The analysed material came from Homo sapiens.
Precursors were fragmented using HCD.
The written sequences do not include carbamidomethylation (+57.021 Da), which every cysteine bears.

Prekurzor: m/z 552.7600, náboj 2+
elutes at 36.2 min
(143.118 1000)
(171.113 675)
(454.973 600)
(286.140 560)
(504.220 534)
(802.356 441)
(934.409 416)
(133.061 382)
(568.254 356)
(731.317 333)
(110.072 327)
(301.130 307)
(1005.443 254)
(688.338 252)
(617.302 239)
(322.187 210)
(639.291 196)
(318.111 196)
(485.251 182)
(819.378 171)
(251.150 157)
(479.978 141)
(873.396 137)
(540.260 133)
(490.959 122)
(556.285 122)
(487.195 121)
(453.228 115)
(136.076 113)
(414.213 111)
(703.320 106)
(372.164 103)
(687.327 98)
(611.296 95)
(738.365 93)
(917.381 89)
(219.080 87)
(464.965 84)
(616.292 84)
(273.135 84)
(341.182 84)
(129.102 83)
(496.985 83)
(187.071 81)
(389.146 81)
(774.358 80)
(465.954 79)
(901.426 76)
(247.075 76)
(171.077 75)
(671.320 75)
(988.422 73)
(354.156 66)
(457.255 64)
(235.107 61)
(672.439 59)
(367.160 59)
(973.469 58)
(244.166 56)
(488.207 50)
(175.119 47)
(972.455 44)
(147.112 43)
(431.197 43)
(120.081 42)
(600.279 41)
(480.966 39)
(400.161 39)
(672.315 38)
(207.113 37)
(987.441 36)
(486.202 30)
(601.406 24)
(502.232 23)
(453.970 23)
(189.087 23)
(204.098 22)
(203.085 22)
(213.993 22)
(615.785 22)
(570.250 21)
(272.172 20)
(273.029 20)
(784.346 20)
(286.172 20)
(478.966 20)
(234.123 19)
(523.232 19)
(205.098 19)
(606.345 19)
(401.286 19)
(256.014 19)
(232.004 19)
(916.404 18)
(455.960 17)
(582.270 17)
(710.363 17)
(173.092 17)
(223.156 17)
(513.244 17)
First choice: VADMALHYAN
Assignment confidence: very high
Other possibilities: none found
Mods: none; Error: -1.4 ppm; Backbone bonds with an ion: 9 of 9; From protein: T-complex protein 1 subunit theta (CCT8, P50990); Organism: Homo sapiens; Order taken from the database: none
Peaks accounted for: 110.072 -> immonium H; 133.061 -> y1; 136.076 -> immonium Y; 143.118 -> a2; 171.113 -> b2; 187.071 -> y2-NH3; 203.085 -> int MA; 204.098 -> y2; 207.113 -> int YA-CO; 219.080 -> int DM-CO; 223.156 -> int LH-CO; 235.107 -> int YA; 247.075 -> int DM; 251.150 -> int LH; 273.135 -> int HY-CO; 286.140 -> b3; 301.130 -> int HY; 318.111 -> int ADM; 322.187 -> int ALH; 367.160 -> y3; 372.164 -> int HYA; 389.146 -> int ADMA; 414.213 -> int LHY; 431.197 -> int DMAL; 453.228 -> int MALH; 485.251 -> int ALHY; 487.195 -> y4-NH3; 504.220 -> y4; 600.279 -> y5-NH3; 617.302 -> y5; 671.320 -> y6-NH3; 688.338 -> y6; 710.363 -> a7; 738.365 -> b7; 802.356 -> y7-NH3; 819.378 -> y7; 901.426 -> b8; 916.404 -> y8-H2O; 917.381 -> y8-NH3; 934.409 -> y8; 972.455 -> b9; 987.441 -> y9-H2O; 988.422 -> y9-NH3; 1005.443 -> y9